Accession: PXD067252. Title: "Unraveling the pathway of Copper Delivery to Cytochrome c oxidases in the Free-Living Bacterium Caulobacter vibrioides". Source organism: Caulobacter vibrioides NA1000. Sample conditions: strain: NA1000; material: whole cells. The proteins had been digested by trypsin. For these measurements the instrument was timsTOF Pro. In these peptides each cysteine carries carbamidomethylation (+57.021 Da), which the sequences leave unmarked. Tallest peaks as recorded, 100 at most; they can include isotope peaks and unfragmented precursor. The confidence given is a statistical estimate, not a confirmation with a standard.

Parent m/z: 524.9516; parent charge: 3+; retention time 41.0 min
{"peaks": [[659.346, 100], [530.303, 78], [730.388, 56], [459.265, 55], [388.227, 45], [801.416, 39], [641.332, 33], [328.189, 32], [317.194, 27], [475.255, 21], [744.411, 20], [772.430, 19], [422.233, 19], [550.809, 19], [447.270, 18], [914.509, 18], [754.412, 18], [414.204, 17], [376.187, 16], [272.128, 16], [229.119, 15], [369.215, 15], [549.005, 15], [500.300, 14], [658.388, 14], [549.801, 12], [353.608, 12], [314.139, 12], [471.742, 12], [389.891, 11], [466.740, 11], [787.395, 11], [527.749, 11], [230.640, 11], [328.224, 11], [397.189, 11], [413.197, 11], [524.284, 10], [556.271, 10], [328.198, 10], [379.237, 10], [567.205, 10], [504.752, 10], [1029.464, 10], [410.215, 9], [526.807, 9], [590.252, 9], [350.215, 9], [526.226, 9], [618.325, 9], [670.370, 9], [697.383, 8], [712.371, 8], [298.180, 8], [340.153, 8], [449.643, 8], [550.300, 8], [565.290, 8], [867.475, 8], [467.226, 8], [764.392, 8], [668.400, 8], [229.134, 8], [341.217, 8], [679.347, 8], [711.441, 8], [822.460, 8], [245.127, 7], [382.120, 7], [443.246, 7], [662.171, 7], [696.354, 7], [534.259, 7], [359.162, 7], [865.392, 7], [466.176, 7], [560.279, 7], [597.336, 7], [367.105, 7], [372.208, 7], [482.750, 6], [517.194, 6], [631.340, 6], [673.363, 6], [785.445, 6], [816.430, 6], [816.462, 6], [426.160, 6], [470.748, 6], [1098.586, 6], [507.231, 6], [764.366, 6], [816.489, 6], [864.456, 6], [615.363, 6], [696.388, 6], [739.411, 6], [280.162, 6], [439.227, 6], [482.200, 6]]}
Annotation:
mz,ion
317.19,y3 +AAR
388.23,y4 +A
459.27,y5 +A
530.30,y6 +A
730.39,y8 +AE
801.42,y9 +A
1098.59,y12 +PSL
549.80,y12^2
229.12,b2 +VE
328.19,b3 +V
475.26,b4 +F
659.35,b6 +PS
772.43,b7 +L
914.51,b9 +AA
229.13,y2-17
712.37,y8-18
641.33,b6-18
754.41,b7-18
245.13,int(FP)
369.22,int(PSLA)
376.19,int(EVF)
550.30,y12^2 M+1
Best match: VEVFPSLAAEAAAAAR
How sure: 99%
Alternative assignments: none found
Modifications: none; Precursor error: +1.4 ppm; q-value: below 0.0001; Protein: histidine kinase (phoR, A0A0H3C6G0); Observed mass: 1571.833 Da; Order not fixed by the main ion series: V1-E2, P5-S6, A14-R16